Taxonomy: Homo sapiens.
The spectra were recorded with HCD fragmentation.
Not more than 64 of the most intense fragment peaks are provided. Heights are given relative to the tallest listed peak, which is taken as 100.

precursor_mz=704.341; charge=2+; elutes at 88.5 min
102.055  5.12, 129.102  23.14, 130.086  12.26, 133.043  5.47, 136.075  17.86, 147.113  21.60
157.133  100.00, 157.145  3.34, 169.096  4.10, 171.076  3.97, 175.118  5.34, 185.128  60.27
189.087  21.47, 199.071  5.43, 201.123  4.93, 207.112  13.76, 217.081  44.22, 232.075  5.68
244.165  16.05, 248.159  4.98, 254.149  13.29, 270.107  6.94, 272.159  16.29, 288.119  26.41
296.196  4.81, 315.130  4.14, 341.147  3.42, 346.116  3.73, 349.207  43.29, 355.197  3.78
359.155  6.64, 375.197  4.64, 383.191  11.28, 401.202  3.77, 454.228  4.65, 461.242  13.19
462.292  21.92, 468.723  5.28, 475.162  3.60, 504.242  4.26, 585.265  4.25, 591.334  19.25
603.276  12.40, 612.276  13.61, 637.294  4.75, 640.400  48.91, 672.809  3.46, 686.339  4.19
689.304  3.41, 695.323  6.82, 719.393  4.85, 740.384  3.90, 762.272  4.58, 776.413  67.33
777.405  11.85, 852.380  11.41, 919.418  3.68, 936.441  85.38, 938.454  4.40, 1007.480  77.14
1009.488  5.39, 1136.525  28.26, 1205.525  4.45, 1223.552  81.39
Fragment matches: imm. E 102.055 | y1-H2O+ 129.102 | y1-NH3+ 130.086 | imm. C(cam) 133.043 | y1+ 147.113 | a2+ 157.133 | b2+ 185.128 | int SE-CO 189.087 | int SE-H2O 199.071 | int LS 201.123 | int SE 217.081 | int AC[Carbamidomethyl] 232.075 | a3+ 244.165 | y2+ 248.159 | b3-H2O+ 254.149 | int SEA-H2O 270.107 | b3+ 272.159 | int SEA 288.119 | int GQE 315.130 | int C[Carbamidomethyl]GQ 346.116 | y3+ 349.207 | b4-H2O+ 383.191 | b4+ 401.202 | b5-H2O+ 454.228 | y4+ 462.292 | y8++ 468.723 | int C[Carbamidomethyl]GQE 475.162 | y9++ 504.242 | y5+ 591.334 | y11-H2O++ 603.276 | y11++ 612.276 | y6+ 719.393 | y7+ 776.413 | y8-NH3+ 919.418 | y8+ 936.441 | y9+ 1007.480 | y10+ 1136.525 | y11+ 1223.552
Best match: ALSEAC[Carbamidomethyl]GQEITTK
Probability correct: 0.99
Modifications: carbamidomethylation on C6
Molecular formula: C57H98N16O23S
Intensity explained: 81%
Cleavages seen: 11 of 12
Source protein: Serine/threonine-protein phosphatase 2A 65 kDa regulatory subunit A beta isoform (PPP2R1B, P30154)
Position in protein: 519-531
Species: Homo sapiens
Observed mass: 1406.667 Da
Order not fixed by the main ion series: A1-L2